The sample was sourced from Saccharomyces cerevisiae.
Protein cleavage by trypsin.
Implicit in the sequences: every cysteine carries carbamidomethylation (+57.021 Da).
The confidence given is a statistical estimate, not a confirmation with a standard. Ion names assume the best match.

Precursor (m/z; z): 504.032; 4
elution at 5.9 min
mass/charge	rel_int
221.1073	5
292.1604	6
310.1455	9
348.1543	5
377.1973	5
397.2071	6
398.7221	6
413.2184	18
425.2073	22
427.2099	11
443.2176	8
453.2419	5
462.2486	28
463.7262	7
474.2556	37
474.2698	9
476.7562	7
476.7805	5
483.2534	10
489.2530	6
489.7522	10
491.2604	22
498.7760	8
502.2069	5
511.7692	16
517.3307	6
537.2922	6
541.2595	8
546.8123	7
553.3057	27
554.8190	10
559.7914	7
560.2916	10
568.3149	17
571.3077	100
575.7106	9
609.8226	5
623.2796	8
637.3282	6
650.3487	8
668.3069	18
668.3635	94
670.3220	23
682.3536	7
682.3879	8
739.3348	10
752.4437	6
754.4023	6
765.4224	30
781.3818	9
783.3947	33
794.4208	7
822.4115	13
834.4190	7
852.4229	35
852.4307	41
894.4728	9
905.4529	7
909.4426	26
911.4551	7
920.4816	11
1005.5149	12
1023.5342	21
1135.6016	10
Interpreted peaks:
* 377.1973 = y3
* 474.2556 = y4
* 571.3077 = y5
* 668.3635 = y6
* 765.4224 = y7
* 852.4229 = b7
* 511.7692 = b9^2
* 1135.6016 = b10
* 568.3149 = b10^2
* 553.3057 = y5-H2O
* 650.3487 = y6-H2O
* 834.4190 = b7-H2O
* 1005.5149 = b9-NH3
* 559.7914 = b10-NH3^2
* 425.2073 = internal PPTE
Proposed peptide: LSKEHEQVALIPPPPTEK
Probability correct: 90%
Mods: none | Elemental formula: C91H149N23O28 | Monoisotopic mass: 2012.0942 Da | Intensity explained: 44% | Bond coverage: 8 of 17 | Protein: Protein SRL3 (SRL3, P36167) | Order not shown by the fragments: L1-Q7, V8-A9, T16-K18